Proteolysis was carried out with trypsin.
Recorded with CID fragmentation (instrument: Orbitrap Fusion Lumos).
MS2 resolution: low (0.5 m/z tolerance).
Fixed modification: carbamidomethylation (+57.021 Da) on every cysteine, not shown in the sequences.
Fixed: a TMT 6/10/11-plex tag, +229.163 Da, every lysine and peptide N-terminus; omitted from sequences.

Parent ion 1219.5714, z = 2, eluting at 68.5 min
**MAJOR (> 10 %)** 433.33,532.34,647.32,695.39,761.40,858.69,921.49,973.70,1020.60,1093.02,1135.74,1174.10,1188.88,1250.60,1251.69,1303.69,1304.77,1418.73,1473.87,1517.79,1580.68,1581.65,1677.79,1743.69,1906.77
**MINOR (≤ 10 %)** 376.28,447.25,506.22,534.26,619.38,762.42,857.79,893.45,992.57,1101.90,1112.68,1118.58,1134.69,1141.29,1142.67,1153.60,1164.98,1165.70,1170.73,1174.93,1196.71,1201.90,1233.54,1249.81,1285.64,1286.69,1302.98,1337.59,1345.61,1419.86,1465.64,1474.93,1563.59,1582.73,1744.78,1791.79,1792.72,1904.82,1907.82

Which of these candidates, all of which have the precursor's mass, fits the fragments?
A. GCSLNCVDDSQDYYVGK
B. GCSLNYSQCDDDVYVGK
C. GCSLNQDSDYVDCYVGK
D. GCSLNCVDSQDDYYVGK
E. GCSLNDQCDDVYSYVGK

A fits best. The number of matched b and y ions is 27 for A, 13 for B, 13 for C, 23 for D and 14 for E.

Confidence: 99%
Marked peaks:
y8 1188.88
b8 1135.74
y5 858.69
b9 1250.60
b12 1580.68
y9 1303.69
y2 433.33
b9 isotope 1251.69
y10 1418.73
b14 1906.77
b7 1020.60
y4 695.39
b5 761.40
b6 921.49
b13 1743.69
y3 532.34
b12 isotope 1581.65
y6 973.70
y9 isotope 1304.77
y12 1677.79
y11 1517.79
b4 647.32
y13 1791.79
b11 1465.64
b12-NH3 1563.59
a6 893.45
b3 534.26
b9-NH3 1233.54
a4 619.38
y8-H2O 1170.73
y10 isotope 1419.86
a7 992.57
b8-NH3 1118.58
y1 376.28
b10 1337.59
b13 isotope 1744.78
b14 isotope 1907.82
a3 506.22
b2 447.25
y9-H2O 1285.64
y14 1904.82
y13 isotope 1792.72
b5 isotope 762.42